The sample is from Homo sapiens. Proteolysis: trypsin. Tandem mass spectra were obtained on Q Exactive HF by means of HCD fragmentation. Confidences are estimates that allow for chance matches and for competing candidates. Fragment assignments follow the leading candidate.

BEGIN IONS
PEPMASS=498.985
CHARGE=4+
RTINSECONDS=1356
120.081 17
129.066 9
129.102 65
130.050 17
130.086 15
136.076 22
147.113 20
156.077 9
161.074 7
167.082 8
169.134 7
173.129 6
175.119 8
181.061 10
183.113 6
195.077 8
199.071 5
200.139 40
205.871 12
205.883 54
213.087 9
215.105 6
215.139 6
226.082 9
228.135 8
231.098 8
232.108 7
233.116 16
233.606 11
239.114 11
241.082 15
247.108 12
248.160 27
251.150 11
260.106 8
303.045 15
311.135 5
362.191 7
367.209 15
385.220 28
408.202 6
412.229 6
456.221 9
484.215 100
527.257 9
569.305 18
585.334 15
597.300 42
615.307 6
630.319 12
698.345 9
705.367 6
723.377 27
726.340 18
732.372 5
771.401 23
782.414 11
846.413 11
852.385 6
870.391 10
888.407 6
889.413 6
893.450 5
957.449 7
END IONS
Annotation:
ion	m/z
y1	147.113
y2	248.160
y3	385.220
y5	585.334
y6	732.372
y7	846.413
b5	615.307
b8	888.407
y1-H2O	129.102
y1-NH3	130.086
y3-H2O	367.209
y7-CH4SO	782.414
y8-NH3	957.449
b2-H2O	241.082
b4-H2O	484.215
b5-H2O	597.300
b6-H2O	726.340
b8-H2O	870.391
a2	231.098
b8 M+1	889.413
What it could be:
1. EESRLESGMQNM[Oxidation]SIHTK [0.99]
Modifications: oxidation on M12; Theoretical neutral mass: 1991.9041 Da; Intensity explained: 45%; Bonds covered: 8 of 16; Species: Homo sapiens; Measured neutral mass: 1991.911 Da; Peptide ends: one end was not made by the enzyme; Residues whose order the peaks leave open: E1-L5, E6-G8, M9-Q10, S13-I14